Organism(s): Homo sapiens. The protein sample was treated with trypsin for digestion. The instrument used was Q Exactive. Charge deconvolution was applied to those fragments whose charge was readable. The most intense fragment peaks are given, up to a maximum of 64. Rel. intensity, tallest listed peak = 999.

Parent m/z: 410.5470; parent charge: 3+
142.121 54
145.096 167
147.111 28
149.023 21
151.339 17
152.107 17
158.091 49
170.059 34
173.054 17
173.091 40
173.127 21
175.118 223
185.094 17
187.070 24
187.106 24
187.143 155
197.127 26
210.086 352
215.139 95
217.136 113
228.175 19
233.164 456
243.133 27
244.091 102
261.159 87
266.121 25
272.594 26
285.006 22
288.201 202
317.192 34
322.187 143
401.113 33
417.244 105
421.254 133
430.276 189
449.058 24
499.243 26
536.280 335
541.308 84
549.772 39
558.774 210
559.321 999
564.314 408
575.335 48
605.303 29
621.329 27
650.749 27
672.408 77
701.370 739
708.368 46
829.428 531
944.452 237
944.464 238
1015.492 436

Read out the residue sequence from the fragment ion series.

The precursor at m/z 410.5470, charge 3+, has a neutral mass of 1228.619 Da.

In the y series, reading runs from the C-terminus and begins at water plus a proton (19.018):
y1 175.118: +156.100 = R
y2 288.201: +113.083 = L/I
y3 417.244: +129.043 = E
y4 564.314: +147.070 = F
y5 701.370: +137.056 = H
y 829.428: +128.058 = maybe Q, or A + G; order not shown
y 944.464: +115.036 = D
y 1015.492: +71.028 = A
From the final y ion to the full peptide (MH+): 214.13 = maybe L/I + T; order not shown

From these steps alone: {214.13}AD{128.058}HFELR. Any L could be I.

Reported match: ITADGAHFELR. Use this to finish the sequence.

214.13 Da is IT, whose residues add up to 214.132.
128.058 Da is GA, whose residues add up to 128.059.
Peptide mass: 1228.620 Da (calculated).

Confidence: secure, 99%
Peak annotations: y1 = 175.118; y2 = 288.201; y3 = 417.244; y4 = 564.314; y5 = 701.370; y7 = 829.428; y8 = 944.464; y9 = 1015.492; y10^2+ = 558.774; b2 = 215.139; y1-NH3 = 158.091; y9-H2O^2+ = 499.243; y10-H2O^2+ = 549.772; b2-H2O = 197.127; a2 = 187.143; int. TA-CO = 145.096; int. DG = 173.054; int. TA = 173.091; int. AD = 187.070; int. EL = 243.133; int. ADG = 244.091